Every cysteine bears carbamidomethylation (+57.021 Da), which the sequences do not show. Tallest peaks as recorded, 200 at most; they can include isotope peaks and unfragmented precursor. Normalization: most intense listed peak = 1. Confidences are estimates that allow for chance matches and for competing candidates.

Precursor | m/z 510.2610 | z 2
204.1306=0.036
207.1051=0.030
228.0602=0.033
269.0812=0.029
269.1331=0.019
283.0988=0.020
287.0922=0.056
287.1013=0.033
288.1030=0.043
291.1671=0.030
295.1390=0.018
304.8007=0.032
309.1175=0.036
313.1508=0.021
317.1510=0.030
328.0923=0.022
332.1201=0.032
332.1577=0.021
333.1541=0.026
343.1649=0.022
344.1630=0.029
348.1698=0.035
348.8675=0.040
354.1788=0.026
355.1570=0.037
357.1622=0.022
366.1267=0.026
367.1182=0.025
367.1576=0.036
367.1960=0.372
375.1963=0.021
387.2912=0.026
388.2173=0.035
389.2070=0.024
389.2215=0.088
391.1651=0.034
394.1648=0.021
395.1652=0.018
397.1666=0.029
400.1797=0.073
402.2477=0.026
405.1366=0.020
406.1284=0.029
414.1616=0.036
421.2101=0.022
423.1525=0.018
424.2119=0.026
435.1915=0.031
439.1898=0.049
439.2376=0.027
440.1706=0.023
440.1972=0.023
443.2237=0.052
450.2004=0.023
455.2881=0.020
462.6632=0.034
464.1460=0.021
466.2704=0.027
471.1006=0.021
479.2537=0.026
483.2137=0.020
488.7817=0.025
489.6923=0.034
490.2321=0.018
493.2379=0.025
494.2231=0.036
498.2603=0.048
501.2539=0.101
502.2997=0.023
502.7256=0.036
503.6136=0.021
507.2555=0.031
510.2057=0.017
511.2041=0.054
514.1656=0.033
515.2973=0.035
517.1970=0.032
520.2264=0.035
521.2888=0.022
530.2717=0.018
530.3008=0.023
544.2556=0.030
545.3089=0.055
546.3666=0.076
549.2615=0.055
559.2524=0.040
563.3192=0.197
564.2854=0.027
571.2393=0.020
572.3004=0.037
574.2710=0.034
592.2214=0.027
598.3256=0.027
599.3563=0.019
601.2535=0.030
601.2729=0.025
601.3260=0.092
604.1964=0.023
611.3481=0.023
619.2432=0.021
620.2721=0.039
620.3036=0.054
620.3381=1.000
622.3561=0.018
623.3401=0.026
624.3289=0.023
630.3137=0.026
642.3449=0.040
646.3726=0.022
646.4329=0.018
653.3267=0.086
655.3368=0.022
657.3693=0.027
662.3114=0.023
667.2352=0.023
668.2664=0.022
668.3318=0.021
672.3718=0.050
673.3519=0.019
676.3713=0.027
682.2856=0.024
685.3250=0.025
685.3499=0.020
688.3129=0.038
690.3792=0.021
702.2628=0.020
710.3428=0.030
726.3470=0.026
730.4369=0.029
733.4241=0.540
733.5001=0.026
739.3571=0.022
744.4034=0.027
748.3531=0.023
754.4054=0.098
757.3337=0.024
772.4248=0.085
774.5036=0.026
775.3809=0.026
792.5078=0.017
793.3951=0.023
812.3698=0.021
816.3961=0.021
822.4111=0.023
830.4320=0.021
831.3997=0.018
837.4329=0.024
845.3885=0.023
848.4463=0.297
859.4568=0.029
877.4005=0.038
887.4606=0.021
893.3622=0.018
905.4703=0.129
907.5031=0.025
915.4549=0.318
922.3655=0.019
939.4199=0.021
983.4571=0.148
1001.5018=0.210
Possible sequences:
  NGDLGPVYGK, 99%
Modifications: none | Bonds covered: 8 of 9 | Observed mass: 1018.507 Da | Peptide ends: one end was not made by the enzyme
Ions assigned:
620.34,y6
733.42,y7
367.20,y3
848.45,y8
563.32,y5
905.47,y9
501.25,precursor-H2O++
653.33,b7
400.18,b4
439.19,b5-H2O
204.13,y2
287.10,b3
466.27,y4
440.17,b5-NH3
440.20,b5-H2O iso1
816.40,b8
830.43,y8-H2O
887.46,y9-H2O

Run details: Sample: Caulobacter vibrioides NA1000. Proteolysis: trypsin. The instrument in this experiment was timsTOF Pro.